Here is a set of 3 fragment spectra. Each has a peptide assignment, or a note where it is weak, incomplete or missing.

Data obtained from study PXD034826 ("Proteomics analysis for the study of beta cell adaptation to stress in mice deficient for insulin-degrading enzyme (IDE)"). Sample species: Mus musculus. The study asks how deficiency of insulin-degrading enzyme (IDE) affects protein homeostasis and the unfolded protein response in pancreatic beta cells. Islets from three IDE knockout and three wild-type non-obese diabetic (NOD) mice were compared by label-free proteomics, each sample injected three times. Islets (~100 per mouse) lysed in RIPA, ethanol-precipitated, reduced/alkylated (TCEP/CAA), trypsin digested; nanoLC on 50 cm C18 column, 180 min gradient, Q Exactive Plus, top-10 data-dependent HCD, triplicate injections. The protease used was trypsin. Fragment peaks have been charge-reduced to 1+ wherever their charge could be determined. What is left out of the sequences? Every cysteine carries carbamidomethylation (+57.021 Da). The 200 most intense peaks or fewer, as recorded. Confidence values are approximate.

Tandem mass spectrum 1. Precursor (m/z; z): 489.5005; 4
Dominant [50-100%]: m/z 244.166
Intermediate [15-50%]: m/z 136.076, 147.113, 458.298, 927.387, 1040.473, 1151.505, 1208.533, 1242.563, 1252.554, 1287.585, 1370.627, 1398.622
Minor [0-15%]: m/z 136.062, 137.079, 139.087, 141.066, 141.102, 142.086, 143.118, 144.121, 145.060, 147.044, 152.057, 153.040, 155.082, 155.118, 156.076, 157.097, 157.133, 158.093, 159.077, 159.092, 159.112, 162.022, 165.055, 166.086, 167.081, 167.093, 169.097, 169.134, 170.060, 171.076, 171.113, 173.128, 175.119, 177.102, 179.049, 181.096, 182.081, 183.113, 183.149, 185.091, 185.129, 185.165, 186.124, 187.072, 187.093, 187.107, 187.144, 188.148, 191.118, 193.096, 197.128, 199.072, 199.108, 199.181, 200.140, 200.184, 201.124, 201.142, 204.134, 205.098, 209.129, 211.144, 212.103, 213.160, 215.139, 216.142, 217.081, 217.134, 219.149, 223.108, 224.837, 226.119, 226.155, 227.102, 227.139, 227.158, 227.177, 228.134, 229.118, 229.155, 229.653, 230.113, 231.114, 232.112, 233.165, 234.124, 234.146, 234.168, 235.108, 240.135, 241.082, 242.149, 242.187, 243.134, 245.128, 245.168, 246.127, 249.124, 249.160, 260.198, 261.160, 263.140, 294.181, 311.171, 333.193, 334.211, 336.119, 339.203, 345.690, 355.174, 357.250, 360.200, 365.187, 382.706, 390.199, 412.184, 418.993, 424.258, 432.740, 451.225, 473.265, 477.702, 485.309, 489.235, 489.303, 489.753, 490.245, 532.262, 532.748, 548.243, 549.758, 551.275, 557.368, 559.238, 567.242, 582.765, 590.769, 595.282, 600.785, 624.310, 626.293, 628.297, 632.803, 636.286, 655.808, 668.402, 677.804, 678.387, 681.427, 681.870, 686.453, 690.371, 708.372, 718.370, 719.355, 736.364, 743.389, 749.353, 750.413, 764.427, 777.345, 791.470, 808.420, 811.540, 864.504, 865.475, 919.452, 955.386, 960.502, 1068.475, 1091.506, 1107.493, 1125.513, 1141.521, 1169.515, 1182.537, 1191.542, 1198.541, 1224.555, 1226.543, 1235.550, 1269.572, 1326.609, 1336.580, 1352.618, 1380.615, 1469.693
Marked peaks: 147.113 (y1); 244.166 (y2); 357.250 (y3); 458.298 (y4); 229.653 (y4(2+)); 557.368 (y5); 145.060 (b2); 955.386 (b10); 1068.475 (b11); 1169.515 (b12); 1398.622 (b14); 226.155 (y2-18); 227.139 (y2-17); 668.402 (y6-17); 334.211 (y6-18(2+)); 1151.505 (b12-18); 1252.554 (b13-18); 1380.615 (b14-18); 927.387 (a10); 1040.473 (a11); 1141.521 (a12); 1370.627 (a14); 212.103 (int. GGP); 228.134 (int. LGG); 136.076 (immonium Y); 137.079 (immonium Y 13C); 227.158 (y2-18 13C); 245.168 (y2 13C)
First choice: GSYGDLGGPIITTQVTIPK, carrying a calcium ion in place of two protons (+37.947 Da) at an undetermined site
Est. probability: 90%
Not ruled out: none found
Source protein: Heterogeneous nuclear ribonucleoprotein K (Hnrnpk, P61979)
Species: Mus musculus

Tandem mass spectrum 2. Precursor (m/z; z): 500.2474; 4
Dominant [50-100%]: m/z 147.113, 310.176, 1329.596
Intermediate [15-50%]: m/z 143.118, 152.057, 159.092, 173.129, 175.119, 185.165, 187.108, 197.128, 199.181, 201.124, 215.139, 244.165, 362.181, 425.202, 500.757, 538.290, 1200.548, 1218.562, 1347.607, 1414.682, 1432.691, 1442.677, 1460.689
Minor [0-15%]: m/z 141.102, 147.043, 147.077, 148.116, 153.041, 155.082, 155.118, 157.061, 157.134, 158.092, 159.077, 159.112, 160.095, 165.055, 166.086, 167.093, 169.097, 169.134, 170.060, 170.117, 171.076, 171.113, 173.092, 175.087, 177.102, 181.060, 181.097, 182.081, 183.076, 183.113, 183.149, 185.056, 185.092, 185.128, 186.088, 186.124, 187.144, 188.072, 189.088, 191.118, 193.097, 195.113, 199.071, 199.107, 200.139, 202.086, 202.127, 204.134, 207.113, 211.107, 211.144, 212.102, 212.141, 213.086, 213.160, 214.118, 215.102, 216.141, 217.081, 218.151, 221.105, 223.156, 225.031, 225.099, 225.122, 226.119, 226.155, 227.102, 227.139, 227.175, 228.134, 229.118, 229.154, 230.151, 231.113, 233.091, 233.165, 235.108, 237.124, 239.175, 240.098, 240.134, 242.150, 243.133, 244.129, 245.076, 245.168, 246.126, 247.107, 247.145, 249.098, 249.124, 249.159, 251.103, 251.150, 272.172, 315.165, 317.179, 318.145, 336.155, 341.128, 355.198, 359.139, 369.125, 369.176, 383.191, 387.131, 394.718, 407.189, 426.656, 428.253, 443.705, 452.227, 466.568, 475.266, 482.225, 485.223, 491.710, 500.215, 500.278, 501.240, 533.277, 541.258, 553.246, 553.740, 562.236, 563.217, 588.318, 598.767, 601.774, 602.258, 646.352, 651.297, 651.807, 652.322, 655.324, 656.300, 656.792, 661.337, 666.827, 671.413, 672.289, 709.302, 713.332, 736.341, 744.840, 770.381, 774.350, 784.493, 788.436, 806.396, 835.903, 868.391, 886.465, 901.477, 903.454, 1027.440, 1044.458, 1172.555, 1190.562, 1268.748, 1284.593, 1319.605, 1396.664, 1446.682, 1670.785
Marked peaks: 147.113 (y1); 310.176 (y2); 425.202 (y3); 538.290 (y4); 1044.458 (y8); 1172.555 (y9); 243.133 (b2); 247.145 (b4(2+)); 1218.562 (b9); 1347.607 (b10); 1460.689 (b11); 147.077 (y2-17(2+)); 407.189 (y3-18); 1027.440 (y8-17); 651.807 (y10-17(2+)); 744.840 (y11-17(2+)); 225.122 (b2-18); 362.181 (b3-18); 475.266 (b4-18); 1200.548 (b9-18); 1329.596 (b10-18); 1442.677 (b11-18); 1670.785 (b13-18); 835.903 (b13-18(2+)); 215.139 (a2); 1190.562 (a9); 1319.605 (a10); 1432.691 (a11); 199.181 (int. LI-28); 201.124 (int. ID-28); 223.156 (int. IH-28); 226.155 (int. KP); 227.175 (int. LI); 229.118 (int. ID); 251.150 (int. IH); 159.092 (immonium W); 148.116 (y1 13C); 160.095 (immonium W 13C); 202.127 (int. ID-28 13C); 216.141 (a2 13C)
First choice: EIHLWFKPEELIDYK + a calcium ion in place of two protons (+37.947 Da) (site open)
Est. probability: 90%
Not ruled out: none found

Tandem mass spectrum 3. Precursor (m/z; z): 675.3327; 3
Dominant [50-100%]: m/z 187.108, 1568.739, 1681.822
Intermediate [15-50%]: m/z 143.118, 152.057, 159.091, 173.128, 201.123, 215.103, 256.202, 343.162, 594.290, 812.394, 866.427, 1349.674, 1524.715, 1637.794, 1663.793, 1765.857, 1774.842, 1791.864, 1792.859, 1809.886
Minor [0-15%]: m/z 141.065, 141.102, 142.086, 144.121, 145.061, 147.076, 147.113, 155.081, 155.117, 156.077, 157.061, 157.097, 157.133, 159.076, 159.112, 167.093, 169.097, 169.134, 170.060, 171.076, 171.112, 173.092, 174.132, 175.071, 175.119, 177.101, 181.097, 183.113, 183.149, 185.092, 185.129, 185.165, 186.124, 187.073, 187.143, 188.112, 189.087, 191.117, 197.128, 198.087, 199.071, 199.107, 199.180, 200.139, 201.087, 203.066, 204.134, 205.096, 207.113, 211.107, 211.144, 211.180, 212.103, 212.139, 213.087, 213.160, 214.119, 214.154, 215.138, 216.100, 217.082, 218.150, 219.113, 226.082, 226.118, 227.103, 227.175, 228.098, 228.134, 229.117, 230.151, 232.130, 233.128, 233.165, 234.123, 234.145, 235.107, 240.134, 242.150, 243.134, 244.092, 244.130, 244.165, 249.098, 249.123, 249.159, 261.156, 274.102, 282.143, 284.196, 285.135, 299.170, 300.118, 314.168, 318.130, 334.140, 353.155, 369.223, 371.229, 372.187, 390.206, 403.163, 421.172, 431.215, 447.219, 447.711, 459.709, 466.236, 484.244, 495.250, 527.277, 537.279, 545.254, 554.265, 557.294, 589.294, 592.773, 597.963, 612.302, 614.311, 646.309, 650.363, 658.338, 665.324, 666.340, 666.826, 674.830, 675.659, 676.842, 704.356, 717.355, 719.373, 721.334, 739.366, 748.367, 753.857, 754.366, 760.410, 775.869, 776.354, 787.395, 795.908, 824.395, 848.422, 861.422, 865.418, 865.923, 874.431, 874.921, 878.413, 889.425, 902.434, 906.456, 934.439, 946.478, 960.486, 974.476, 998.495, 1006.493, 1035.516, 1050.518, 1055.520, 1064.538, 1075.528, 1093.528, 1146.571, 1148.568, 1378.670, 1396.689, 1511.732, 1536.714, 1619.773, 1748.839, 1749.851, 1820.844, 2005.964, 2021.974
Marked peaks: -
First choice: no peptide assigned